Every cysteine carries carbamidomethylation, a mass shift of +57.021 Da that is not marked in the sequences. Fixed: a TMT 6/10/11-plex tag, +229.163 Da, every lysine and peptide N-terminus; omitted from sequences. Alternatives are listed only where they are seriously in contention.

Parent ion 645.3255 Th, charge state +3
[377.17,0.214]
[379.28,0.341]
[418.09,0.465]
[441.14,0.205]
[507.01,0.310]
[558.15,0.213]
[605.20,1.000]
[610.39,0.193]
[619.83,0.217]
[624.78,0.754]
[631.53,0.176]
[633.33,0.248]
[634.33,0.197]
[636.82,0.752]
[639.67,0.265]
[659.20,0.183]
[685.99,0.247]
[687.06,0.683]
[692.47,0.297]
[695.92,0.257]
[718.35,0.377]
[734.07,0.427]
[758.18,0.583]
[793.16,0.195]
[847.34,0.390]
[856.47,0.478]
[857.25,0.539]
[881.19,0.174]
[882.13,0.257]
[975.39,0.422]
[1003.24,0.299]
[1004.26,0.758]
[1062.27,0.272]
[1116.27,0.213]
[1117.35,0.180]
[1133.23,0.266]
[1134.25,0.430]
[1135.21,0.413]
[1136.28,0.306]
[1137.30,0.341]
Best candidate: EAPILQMEQNGDFGR
Reliability: weak
Annotation:
* 379.28 = y3
* 793.16 = y7
* 507.01 = b7²⁺
* 692.47 = b10²⁺

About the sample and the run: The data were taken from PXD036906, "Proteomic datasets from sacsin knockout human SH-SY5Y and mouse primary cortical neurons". Sample source (organism): Mus musculus. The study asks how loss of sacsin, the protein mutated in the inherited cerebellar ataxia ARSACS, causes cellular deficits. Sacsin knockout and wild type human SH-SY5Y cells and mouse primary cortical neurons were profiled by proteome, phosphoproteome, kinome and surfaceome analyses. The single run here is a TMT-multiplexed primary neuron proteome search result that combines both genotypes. Proteolysis was carried out with trypsin. Ions fragmented via CID. Fragment masses are of low resolution, good to about 0.5 m/z.